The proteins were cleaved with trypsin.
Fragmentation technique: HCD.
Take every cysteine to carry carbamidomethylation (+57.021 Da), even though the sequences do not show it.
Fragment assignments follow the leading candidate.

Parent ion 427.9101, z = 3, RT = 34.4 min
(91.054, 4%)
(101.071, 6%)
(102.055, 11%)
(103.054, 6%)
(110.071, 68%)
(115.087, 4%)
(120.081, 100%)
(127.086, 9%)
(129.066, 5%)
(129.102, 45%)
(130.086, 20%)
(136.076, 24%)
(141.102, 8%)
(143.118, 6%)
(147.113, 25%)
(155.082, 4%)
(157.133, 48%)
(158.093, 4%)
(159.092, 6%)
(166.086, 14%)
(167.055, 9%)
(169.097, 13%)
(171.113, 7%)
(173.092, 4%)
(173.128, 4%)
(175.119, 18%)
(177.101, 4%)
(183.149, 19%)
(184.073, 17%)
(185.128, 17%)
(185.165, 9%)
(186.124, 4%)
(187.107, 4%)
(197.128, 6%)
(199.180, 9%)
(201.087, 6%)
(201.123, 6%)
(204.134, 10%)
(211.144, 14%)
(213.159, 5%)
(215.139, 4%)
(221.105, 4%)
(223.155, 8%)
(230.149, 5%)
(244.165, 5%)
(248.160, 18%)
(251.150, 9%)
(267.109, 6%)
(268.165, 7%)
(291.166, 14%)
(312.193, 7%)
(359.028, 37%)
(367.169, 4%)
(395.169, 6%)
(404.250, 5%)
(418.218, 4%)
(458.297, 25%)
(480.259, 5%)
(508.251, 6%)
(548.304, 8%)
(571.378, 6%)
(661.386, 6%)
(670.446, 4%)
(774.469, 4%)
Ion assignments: y1 (147.113); y2 (204.134); y3 (291.166); y4 (404.250); y6 (548.304); y7 (661.386); y8 (774.469); b2 (171.113); b5 (508.251); y1-H2O (129.102); y1-NH3 (130.086); y2-H2O (186.124); y2-NH3 (187.107); a2 (143.118); a5 (480.259); int GAEH (395.169); immonium E (102.055); immonium H (110.071)
Best match: LGAEHLLSGLSGK (0.99)
Modifications: none
Formula: C56H96N16O18
Error: -0.3 ppm
Intensity explained: 31%
Backbone bonds with an ion: 8 of 12